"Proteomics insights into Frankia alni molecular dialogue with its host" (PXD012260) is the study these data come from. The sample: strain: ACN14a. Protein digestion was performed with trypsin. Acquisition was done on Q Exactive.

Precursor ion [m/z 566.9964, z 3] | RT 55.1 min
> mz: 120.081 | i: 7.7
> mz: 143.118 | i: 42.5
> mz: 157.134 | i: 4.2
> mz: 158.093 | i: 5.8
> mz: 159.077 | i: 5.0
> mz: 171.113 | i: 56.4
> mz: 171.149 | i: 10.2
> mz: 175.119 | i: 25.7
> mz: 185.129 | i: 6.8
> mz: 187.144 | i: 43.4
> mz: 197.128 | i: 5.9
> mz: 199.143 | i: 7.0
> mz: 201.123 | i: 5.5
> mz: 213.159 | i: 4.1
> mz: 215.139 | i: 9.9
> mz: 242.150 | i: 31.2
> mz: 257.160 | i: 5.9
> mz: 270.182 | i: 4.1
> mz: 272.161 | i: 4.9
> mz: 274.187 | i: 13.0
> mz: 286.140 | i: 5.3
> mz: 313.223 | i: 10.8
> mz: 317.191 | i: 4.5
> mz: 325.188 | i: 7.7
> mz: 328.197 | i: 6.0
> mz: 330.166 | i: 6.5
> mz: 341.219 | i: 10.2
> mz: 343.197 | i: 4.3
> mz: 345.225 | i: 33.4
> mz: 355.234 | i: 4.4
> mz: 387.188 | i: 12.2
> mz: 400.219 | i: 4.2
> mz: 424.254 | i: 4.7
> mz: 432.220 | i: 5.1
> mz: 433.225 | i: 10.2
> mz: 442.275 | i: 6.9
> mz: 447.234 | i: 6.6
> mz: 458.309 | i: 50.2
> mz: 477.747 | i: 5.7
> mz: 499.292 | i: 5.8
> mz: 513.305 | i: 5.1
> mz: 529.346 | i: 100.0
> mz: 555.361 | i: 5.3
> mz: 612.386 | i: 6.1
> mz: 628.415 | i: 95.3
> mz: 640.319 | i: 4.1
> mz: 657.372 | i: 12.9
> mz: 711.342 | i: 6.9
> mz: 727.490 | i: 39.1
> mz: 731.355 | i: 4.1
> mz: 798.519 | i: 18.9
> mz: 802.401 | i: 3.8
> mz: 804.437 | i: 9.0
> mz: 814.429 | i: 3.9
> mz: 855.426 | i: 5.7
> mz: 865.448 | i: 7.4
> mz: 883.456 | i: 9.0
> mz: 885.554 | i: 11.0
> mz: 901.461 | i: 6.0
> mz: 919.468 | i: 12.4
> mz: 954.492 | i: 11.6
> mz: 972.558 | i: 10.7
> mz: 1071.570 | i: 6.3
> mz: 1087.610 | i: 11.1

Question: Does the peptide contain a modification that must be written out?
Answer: Negative.

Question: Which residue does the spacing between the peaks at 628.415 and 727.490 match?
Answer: With a residue mass of 99.068, valine (V) matches the gap of 99.075.

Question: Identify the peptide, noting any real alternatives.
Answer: VAAVTGLDSSAVVALAVR
Posterior probability: 99%
Lower-ranked matches: none found

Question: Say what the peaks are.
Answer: a2 143.118, int. AL-CO 157.134, y1-NH3 158.093, int. TG 159.077, b2 171.113, int. VV-CO 171.149, y1 175.119, int. AL 185.129, int. VV 199.143, int. VT 201.123, b3 242.150, y2-NH3 257.160, int. AVV 270.182, int. AVT 272.161, y2 274.187, int. GLD 286.140, a4 313.223, y3-NH3 328.197, b4 341.219, int. AAVT 343.197, y3 345.225, int. VALA 355.234, int. TGLD 387.188, b5-H2O 424.254, y4 458.309, b6 499.292, y5 529.346, y6 628.415, y7 727.490, y8 798.519, b9 814.429, b10-H2O 883.456, y9 885.554, b10 901.461, b11-H2O 954.492, b12 1071.570, y11 1087.610

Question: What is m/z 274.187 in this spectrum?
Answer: m/z 274.187, ion y2, the last 2 residues (VR), charge 1+.

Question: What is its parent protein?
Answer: Band 7 domain-containing protein (FRAAL0512, Q0RTB4), residues 296 to 313.

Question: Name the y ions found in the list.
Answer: y1, y2, y3, y4, y5, y6, y7, y8, y9 and y11.